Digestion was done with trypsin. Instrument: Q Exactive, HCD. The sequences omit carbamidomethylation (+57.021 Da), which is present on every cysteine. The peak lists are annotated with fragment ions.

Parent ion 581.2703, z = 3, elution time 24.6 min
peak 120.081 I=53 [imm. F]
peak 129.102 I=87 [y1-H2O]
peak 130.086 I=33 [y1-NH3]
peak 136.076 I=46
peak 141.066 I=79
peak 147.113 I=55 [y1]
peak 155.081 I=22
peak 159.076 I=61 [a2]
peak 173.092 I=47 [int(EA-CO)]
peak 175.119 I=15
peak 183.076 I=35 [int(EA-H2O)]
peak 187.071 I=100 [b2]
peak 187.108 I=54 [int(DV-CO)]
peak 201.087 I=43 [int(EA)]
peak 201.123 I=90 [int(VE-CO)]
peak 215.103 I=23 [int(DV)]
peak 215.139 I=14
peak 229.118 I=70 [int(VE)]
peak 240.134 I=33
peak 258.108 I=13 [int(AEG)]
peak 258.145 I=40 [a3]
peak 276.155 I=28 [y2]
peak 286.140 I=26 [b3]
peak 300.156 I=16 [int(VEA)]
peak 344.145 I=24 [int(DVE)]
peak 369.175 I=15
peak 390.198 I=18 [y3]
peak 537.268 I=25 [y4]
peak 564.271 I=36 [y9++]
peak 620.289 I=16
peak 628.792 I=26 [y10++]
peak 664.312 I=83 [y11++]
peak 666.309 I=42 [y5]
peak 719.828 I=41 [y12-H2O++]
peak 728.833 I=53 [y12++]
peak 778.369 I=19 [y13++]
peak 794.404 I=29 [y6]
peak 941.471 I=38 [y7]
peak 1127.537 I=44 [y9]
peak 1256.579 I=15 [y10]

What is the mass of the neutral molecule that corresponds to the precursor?
By the relation M = (m/z − 1.00728) × 3, M is 1740.789 Da.

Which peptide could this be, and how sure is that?
* ADVEAEGEFKEFNEK (confident, 99%)

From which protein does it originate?
GumN family protein (Cthe_2676, A3DIU6, Acetivibrio thermocellus), residues 408 to 422.

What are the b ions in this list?
b2 and b3.

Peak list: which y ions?
y1, y2, y3, y4, y5, y6, y7, y9, y10, y11, y12 and y13.

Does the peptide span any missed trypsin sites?
Yes: after K10 (1 in all).